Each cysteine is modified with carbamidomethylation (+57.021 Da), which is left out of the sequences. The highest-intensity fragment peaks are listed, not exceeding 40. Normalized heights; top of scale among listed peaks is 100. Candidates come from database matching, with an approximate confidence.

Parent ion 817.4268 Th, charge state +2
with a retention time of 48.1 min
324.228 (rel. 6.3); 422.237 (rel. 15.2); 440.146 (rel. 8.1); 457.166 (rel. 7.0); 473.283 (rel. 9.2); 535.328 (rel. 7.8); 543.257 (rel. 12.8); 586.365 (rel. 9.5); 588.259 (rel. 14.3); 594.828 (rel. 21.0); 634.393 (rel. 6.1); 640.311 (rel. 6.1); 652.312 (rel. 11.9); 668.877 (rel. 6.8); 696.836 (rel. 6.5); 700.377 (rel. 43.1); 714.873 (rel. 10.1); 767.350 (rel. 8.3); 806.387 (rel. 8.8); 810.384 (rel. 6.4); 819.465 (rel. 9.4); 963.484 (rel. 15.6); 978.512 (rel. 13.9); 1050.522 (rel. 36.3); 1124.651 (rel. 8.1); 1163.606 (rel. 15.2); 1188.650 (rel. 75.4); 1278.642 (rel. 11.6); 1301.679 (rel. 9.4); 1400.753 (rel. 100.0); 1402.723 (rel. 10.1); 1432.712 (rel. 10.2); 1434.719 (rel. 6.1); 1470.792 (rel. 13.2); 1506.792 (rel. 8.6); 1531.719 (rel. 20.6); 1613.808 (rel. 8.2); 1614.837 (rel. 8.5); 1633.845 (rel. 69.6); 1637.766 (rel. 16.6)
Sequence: YAPNPLLVNMVM[+15.9949]AGK
Match confidence: about even
Runners-up: YAPNPLLVNM[+15.9949]VMAGK, about even
The peaks do not settle the modification site.
Ion assignments (top candidate): y6 = 652.31 | y9 = 978.51 | y11 = 1188.65 | y11++ = 594.83 | y13++ = 700.38 | y14 = 1470.79 | b5 = 543.26 | y11-CH4SO = 1124.65 | parent = 1633.85 | int. PLL = 324.23 | int. PNPL = 422.24 | int. PNPLL = 535.33 | int. PNPLLV = 634.39

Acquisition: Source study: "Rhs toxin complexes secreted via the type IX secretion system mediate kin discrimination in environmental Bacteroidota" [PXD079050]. Taxonomy: Chryseobacterium nematophagum. Sample details: material: culture supernatant (secreted proteins); time: overnight culture; extract: TCA precipitation. The proteins underwent trypsin digestion. The instrument used was timsTOF HT.